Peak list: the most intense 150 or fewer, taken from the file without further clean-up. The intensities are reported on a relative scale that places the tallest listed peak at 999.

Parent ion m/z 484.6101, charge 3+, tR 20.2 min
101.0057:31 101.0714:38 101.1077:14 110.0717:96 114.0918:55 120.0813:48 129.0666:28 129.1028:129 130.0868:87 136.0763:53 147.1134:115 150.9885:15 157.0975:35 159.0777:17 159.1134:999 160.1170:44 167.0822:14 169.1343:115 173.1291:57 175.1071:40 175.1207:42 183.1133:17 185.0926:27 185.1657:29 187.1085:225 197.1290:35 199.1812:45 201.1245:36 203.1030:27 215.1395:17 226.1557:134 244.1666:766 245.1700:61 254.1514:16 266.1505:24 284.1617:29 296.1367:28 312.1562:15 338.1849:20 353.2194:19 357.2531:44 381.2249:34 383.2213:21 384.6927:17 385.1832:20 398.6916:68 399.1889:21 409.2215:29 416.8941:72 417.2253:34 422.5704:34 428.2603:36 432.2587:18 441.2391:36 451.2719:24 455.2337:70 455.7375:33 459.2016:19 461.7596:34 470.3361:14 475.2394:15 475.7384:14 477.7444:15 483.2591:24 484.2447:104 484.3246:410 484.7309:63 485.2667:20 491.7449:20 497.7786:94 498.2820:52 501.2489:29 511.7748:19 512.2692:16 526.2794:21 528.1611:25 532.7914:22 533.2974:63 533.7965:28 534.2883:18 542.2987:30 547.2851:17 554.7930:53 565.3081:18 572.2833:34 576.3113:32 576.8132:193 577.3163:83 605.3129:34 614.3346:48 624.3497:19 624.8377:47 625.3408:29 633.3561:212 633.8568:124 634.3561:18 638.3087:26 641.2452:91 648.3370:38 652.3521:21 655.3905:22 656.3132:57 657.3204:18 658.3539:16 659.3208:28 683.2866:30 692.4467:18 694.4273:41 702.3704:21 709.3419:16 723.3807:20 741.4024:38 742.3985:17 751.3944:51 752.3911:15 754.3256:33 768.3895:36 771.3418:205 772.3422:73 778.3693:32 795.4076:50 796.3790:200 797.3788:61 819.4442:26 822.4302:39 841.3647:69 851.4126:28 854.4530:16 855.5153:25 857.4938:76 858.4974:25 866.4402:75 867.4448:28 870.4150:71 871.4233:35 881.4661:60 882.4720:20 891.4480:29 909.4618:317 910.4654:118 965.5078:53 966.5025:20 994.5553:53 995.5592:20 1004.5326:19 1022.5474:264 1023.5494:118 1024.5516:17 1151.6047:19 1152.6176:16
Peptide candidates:
  SVISAHYSHLIPK (confident)
Calculated monoisotopic mass: 1450.7932 Da
Error: +10.5 ppm
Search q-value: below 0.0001
Protein match: Pyruvate ferredoxin/flavodoxin oxidoreductase family protein (DVU_3347, Q725S7)
Protein positions: 155-167
Taxon: Nitratidesulfovibrio vulgaris
Precursor neutral mass: 1450.808 Da
Order taken from the database: S1-V2, S8-H9
Fragment annotation: K immonium at 101.1077 | H immonium at 110.0717 | y1-H2O at 129.1028 | y1-NH3 at 130.0868 | Y immonium at 136.0763 | y1 at 147.1134 | int SA at 159.0777 | a2 at 159.1134 | a2 isotope at 160.1170 | int IS-CO at 173.1291 | int IS-H2O at 183.1133 | b2 at 187.1085 | int IS at 201.1245 | y2-H2O at 226.1557 | y2 at 244.1666 | y2 isotope at 245.1700 | int SAH at 296.1367 | int SHL at 338.1849 | y3 at 357.2531 | int ISAH at 409.2215 | y11³⁺ at 422.5704 | int SHLI at 451.2719 | int SAHY at 459.2016 | y4 at 470.3361 | b9²⁺ at 491.7449 | y8²⁺ at 497.7786 | y8²⁺ isotope at 498.2820 | int YSHL at 501.2489 | y9²⁺ at 533.2974 | y9²⁺ isotope at 533.7965 | y10²⁺ at 576.8132 | y10²⁺ isotope at 577.3163 | y11-H2O²⁺ at 624.3497 | y11-NH3²⁺ at 624.8377 | y11-NH3²⁺ isotope at 625.3408 | y11²⁺ at 633.3561 | y11²⁺ isotope at 633.8568 | y11²⁺ 2nd isotope at 634.3561 | y6 at 694.4273 | y7 at 857.4938 | y7 isotope at 858.4974 | y8 at 994.5553 | y8 isotope at 995.5592
Probable second peptide in the scan: TTPSVVAFTDKER [z=3] - y1 at 175.1207 | b2 at 203.1030 | y3 at 432.2587 | y4 at 547.2851 | y5 at 648.3370 | y6 at 795.4076 | y7 at 866.4402 | y8 at 965.5078 | y10 at 1151.6047

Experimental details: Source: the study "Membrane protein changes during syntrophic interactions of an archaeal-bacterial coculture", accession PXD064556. Species in the dataset: Nitratidesulfovibrio vulgaris str. Hildenborough and Methanococcus maripaludis S2. Sample details: material: whole cells; medium: CCMA medium, anaerobic, 37 °C; time: stationary phase. The enzyme used for digestion was trypsin. Spectra were recorded on Orbitrap Exploris 480 using HCD fragmentation.